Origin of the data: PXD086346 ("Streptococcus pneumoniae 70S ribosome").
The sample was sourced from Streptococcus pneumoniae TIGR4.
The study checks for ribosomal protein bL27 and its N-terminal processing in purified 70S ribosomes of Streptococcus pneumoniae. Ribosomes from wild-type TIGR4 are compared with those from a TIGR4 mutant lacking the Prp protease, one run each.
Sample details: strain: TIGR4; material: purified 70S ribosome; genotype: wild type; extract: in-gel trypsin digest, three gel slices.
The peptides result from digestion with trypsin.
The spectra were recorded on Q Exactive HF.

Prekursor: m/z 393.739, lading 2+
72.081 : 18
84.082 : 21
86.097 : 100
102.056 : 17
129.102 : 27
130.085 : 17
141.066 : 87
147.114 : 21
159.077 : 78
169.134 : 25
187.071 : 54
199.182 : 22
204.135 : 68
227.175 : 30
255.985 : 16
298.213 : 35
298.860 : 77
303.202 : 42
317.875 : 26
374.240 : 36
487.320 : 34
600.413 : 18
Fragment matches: 72.081 [immonium V], 84.082 [immonium K-NH3], 86.097 [immonium L/I], 102.056 [immonium E], 129.102 [y1-H2O], 130.085 [y1-NH3], 147.114 [y1], 159.077 [a2], 187.071 [b2], 199.182 [int. LL-CO], 204.135 [y2], 227.175 [int. LL], 298.213 [int. LLA], 303.202 [y3], 374.240 [y4], 487.320 [y5], 600.413 [y6]
Likeliest peptide: GELLAVGK [very strong, 99%]
Molecular formula: C35H63N9O11
Monoisotopic mass: 785.4647 Da
Explained intensity: 73%
Organism: Streptococcus pneumoniae
Residues the ladder does not order: G1-E2